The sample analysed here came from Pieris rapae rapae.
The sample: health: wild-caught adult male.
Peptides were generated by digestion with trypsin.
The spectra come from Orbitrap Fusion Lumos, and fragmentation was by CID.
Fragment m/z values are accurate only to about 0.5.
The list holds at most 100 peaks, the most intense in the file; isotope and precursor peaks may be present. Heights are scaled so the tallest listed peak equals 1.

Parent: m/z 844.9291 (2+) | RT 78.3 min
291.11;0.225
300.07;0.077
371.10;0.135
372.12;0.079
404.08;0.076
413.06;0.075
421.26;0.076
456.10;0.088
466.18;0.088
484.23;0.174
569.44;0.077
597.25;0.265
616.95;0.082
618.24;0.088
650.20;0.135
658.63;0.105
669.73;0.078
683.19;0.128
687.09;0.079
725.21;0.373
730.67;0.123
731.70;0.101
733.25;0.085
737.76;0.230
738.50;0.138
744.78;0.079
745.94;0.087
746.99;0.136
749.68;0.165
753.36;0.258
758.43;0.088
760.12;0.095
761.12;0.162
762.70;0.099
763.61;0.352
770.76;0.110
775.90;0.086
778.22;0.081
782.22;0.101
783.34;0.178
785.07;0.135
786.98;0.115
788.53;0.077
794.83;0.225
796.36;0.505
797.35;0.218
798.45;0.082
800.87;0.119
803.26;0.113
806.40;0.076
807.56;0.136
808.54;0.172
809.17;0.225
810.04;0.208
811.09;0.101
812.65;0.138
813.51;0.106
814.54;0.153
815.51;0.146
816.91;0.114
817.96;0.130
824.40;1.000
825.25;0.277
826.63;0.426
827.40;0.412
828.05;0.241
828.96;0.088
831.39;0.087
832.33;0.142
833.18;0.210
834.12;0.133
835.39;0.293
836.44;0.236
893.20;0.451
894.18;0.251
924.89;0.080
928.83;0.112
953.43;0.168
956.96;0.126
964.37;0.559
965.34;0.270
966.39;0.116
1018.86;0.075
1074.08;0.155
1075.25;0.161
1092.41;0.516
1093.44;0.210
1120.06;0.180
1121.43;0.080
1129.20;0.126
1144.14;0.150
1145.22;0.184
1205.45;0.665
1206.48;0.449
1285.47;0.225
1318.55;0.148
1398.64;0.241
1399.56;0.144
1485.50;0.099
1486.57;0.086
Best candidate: LADAIIQAC(+57.02)DDVISGK
Confidence: 0.99
Modified residues: carbamidomethylation on C9 | Intensity explained: 37% | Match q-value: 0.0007 | Source protein: fumarate hydratase (PIBRA_LOCUS1845, A0A9P0X3Y1) | Residues the ladder does not order: A2-D3, D11-V12, S14-K16
Annotated peaks: [(291.11, "y3"), (404.08, "y4"), (618.24, "y6"), (733.25, "y7"), (893.20, "y8"), (964.37, "y9"), (1092.41, "y10"), (1205.45, "y11"), (1318.55, "y12"), (788.53, "y15++"), (300.07, "b3"), (371.10, "b4"), (484.23, "b5"), (597.25, "b6"), (725.21, "b7"), (796.36, "b8"), (1285.47, "b12"), (1398.64, "b13"), (466.18, "b5-H2O"), (456.10, "a5"), (569.44, "a6"), (797.35, "b8 isotope"), (894.18, "y8 isotope"), (965.34, "y9 isotope"), (1093.44, "y10 isotope"), (1206.48, "y11 isotope"), (1399.56, "b13 isotope")]